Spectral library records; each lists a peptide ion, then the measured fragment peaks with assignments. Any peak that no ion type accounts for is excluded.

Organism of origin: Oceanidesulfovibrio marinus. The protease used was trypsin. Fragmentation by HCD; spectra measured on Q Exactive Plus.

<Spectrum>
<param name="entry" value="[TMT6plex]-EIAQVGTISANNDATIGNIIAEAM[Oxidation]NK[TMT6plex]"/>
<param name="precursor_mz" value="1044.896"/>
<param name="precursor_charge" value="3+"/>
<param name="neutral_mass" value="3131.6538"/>
<mz>228.135 229.093 230.170 285.155 344.120 359.212 376.275 398.239 415.157 472.297 490.318 511.281 543.334 573.355 637.353 644.393 671.392 708.391 770.461 773.435 827.485 837.434 844.471 908.471 928.529 957.558 1021.555 1023.608 1041.614 1128.647 1134.640 1181.669 1199.685 1241.708 1248.685 1305.704 1313.725 1418.791 1542.792 1613.830</mz>
<intensity>9.59 9.54 22.96 32.69 11.22 12.63 44.58 16.27 12.74 27.05 40.06 12.68 29.91 20.84 37.08 32.76 65.62 60.55 91.50 21.77 24.52 49.05 46.51 100.00 53.08 49.58 97.41 40.38 94.58 31.35 15.54 18.10 18.71 26.98 11.17 56.79 16.48 9.63 10.57 11.46</intensity>
<ann>"internal-QV" "internal-NN" "whole tag" "internal-QVG" "internal-NND" "b1+" "y1+" "internal-IGNI" "internal-ANND" "b2+" "y2+" "y7++" "b3+" "y3-CH4SO+" "y3+" "y4-CH4SO+" "b4+" "y4+" "b5+" "y5-CH4SO+" "b6+" "y5+" "y6-CH4SO+" "y6+" "b7+" "y7-CH4SO+" "y7+" "b8-H2O+" "b8+" "b9+" "y8+" "b10-H2O+" "b10+" "y10-CH4SO+" "y9+" "y10+" "b11+" "y11+" "b13+" "b14+"</ann>
</Spectrum>
Match confidence: 99%